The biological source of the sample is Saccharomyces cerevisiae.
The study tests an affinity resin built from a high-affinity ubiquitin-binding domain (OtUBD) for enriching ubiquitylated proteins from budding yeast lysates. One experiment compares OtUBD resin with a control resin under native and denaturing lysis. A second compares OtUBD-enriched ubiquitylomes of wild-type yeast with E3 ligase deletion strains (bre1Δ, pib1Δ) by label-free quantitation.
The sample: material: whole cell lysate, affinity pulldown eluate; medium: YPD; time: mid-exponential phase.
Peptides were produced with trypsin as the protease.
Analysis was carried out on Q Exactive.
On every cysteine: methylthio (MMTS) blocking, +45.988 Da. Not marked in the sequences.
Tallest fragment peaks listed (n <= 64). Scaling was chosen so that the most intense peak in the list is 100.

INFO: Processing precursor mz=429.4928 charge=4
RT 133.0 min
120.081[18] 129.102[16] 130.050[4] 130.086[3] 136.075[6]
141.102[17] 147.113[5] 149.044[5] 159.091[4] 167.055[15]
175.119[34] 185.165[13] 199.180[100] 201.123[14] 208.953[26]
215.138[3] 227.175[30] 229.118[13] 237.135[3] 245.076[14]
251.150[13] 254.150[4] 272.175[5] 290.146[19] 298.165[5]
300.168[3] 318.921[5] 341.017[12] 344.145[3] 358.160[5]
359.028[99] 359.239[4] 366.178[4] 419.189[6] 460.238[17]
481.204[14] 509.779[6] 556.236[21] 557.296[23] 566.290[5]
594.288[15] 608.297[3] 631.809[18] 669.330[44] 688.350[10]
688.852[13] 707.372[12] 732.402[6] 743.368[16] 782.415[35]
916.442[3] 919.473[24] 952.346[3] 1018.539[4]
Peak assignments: 175.119 [y1+]; 199.180 [a2+]; 201.123 [int ID-CO]; 227.175 [b2+]; 229.118 [int ID]; 237.135 [int VH]; 245.076 [int DE]; 251.150 [int HL]; 290.146 [y2+]; 344.145 [int DEV]; 358.160 [int IDE]; 366.178 [int EVH]; 419.189 [y3+]; 460.238 [y7++]; 481.204 [int DEVH]; 509.779 [y8++]; 631.809 [y10++]; 669.330 [y5+]; 688.350 [y11++]; 688.852 [y11++ 13C]; 782.415 [y6+]; 919.473 [y7+]; 1018.539 [y8+]
Assignment: LLIIDEVHLLHEDR - 99%
Modifications: none
Calculated mass: 1713.9414 Da
Precursor mass error: +0.4 ppm
Explained intensity: 54%